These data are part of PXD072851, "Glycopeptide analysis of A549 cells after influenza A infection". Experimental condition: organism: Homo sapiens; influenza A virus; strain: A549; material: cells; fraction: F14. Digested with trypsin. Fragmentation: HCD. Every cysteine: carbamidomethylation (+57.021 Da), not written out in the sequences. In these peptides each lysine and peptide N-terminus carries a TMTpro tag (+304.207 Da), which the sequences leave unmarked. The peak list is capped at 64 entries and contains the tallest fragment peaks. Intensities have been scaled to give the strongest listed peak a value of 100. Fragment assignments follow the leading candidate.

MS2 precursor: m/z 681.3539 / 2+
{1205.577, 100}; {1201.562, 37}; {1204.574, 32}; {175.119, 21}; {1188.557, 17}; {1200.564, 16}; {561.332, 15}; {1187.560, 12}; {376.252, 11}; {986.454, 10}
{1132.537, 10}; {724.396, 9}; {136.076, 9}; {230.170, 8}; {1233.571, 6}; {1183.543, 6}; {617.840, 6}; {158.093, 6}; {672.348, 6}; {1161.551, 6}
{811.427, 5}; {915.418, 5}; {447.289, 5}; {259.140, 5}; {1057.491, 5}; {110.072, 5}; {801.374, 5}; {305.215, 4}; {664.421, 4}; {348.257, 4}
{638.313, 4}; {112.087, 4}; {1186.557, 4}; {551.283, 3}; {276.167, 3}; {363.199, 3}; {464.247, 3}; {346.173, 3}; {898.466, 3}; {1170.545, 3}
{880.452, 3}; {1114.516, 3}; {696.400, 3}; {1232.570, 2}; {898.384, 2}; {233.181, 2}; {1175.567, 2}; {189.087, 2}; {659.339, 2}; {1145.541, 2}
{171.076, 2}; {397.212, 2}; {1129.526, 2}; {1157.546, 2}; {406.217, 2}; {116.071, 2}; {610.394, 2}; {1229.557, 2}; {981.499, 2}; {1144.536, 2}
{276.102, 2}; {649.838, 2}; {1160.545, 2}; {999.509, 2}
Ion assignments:
- 175.119: y1
- 561.332: b3
- 376.252: b1
- 986.454: y9
- 724.396: b4
- 136.076: Imm-Y
- 158.093: y1-NH3
- 672.348: parent-H2O++
- 811.427: b5
- 915.418: y8
- 447.289: b2
- 259.140: y2-NH3
- 801.374: y7
- 305.215: tag ion
- 348.257: a1
- 638.313: y6
- 112.087: Imm-R-NH3
- 551.283: y5
- 276.167: y2
- 363.199: y3
- 464.247: y4
- 346.173: y3-NH3
- 898.466: b6
- 880.452: b6-H2O
- 696.400: a4
- 898.384: y8-NH3
- 981.499: b7-H2O
- 999.509: b7
Match: AANYSSTSTR
Conf.: 0.99
Mods: only the fixed ones
Elemental formula: C50[13C]7H93N15[15N]2O21
Error: +1.8 ppm
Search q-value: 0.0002
Protein's organism: Homo sapiens
Measured neutral mass: 1360.693 Da
Residues whose order the peaks leave open: none